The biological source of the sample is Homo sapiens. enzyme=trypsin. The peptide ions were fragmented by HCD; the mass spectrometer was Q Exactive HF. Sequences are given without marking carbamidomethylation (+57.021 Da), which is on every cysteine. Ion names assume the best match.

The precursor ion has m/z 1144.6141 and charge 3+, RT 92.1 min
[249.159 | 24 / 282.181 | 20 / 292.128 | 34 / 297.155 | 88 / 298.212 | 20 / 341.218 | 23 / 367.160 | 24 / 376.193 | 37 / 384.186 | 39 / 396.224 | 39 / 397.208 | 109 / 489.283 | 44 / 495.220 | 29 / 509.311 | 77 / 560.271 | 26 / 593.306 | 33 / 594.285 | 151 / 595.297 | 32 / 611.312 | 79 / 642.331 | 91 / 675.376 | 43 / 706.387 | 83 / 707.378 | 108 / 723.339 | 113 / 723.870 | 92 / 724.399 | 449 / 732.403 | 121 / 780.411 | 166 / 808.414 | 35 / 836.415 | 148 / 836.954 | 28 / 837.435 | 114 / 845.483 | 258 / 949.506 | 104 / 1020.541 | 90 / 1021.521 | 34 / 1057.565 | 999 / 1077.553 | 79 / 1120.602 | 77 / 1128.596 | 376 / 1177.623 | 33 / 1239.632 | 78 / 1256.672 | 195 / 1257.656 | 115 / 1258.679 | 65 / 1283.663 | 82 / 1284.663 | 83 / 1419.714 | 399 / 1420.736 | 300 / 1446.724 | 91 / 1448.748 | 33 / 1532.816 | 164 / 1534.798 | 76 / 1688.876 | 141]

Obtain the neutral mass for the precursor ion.
Taking the proton mass 1.00728 off the m/z and then multiplying by 3 gives 3430.820 Da.

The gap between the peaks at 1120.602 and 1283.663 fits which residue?
Peak-to-peak difference 163.061; matches tyrosine (Y), residue mass 163.063.

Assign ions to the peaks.
internal PLA = 282.18, internal YQ = 292.13, internal PAQ = 297.16, internal IIA = 298.21, internal QVI = 341.22, b4-NH3 = 367.16, y3 = 376.19, b4 = 384.19, internal PAQV = 396.22, internal PLAD = 397.21, y4 = 489.28, b5-NH3 = 495.22, internal PAQVI = 509.31, internal PLADY = 560.27, b6-H2O = 593.31, b6-NH3 = 594.29, b6 = 611.31, y6 = 675.38, b7-H2O = 706.39, b7-NH3 = 707.38, internal PLADYY = 723.34, b7 = 724.40, y7 = 732.40, y8 = 845.48, y10 = 1057.57, b11 = 1120.60, y11 = 1128.60, y12-NH3 = 1239.63, y12 = 1256.67, b12 = 1283.66, b12 iso1 = 1284.66, y13 = 1419.71, b13 = 1446.72, y14 = 1532.82, y16 = 1688.88

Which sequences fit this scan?
QSPAQVIPLADYYIIAGVIYQAPDLGSVINSR
Conf.: very strong

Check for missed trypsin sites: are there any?
Count: 0.

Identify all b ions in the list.
b4, b6, b7, b11, b12 and b13.

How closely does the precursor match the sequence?
With a calculated m/z of 1144.6118, the error comes to +2.0 ppm.